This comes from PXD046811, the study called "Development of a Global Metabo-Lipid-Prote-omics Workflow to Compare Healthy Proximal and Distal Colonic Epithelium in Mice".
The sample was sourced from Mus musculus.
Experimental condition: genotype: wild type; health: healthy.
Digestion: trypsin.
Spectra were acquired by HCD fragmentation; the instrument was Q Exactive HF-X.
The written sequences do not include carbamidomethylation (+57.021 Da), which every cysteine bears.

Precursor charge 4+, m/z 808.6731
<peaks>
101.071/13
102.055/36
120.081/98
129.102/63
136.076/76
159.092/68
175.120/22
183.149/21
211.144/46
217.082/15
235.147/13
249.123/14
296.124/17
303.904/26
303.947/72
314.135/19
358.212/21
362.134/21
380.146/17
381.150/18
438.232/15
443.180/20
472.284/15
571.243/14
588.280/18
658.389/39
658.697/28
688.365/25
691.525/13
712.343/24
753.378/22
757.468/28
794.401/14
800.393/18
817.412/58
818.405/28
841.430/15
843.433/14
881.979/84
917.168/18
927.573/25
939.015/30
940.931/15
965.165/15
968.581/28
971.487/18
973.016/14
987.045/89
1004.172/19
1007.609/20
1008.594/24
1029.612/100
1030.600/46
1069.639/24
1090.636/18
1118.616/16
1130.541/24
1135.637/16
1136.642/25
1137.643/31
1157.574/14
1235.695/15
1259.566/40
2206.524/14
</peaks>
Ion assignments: 102.055 E immonium, 120.081 F immonium, 136.076 Y immonium, 175.120 y1, 296.124 int(EPS-H2O), 314.135 int(EPS), 358.212 int(PLF), 443.180 int(EPSE), 688.365 b6, 757.468 y7, 800.393 b7-NH3, 817.412 b7, 881.979 y16^2+, 927.573 y9, 987.045 y18^2+, 1090.636 y10, 1130.541 b10, 1259.566 b11
Sequences that fit:
1. KMDVTIEPSEEPLFPADELYGIVGANLKR, 90%
PTMs: none | Elemental formula: C145H231N35O46S | Calculated mass: 3230.6533 Da | Precursor mass error: +3.1 ppm | Protein: Methylcrotonoyl-CoA carboxylase beta chain, mitochondrial (Mccc2, Q3ULD5) | Position in protein: 299-327 | Organism: Mus musculus | Neutral mass: 3230.663 Da